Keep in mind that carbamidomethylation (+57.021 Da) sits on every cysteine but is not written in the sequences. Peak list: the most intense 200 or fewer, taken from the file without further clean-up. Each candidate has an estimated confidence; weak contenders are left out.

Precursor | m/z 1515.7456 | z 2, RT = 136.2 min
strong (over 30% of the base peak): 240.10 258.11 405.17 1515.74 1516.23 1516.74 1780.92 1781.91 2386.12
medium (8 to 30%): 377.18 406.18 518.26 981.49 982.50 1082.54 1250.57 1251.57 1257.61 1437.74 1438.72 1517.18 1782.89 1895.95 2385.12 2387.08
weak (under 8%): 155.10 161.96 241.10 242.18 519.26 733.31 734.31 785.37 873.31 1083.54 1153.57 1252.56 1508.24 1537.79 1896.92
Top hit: [Acetyl]-SQFIKPYNDDPFVGNLATPVSTSSFTR
Match probability: 90%
Formula: C137H204N34O44
Monoisotopic mass: 3029.4771 Da
Cleavages seen: 11 of 26
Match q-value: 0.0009
Neutral mass: 3029.477 Da
Order not fixed by the main ion series: S1-Q2, P6-D9, P11-V13, G14-L16, P19-V20, S21-R27
Labelled peaks:
240.10	b2-H2O
241.10	b2-H2O 13C
242.18	int. IK
258.11	b2
377.18	a3
405.17	b3
406.18	b3 13C
518.26	b4
519.26	b4 13C
785.37	y7
981.49	y9
982.50	y9 13C
1082.54	y10
1083.54	y10 13C
1153.57	y11
1250.57	b10
1251.57	b10 13C
1437.74	y14
1515.74	precursor²⁺
1516.23	precursor²⁺ 13C
1516.74	precursor²⁺ 13C2
1780.92	y17
1781.91	y17 13C
1895.95	y18
2385.12	y22
2386.12	y22 13C

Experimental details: Peptides were generated by digestion with trypsin. MS instrument: Q Exactive.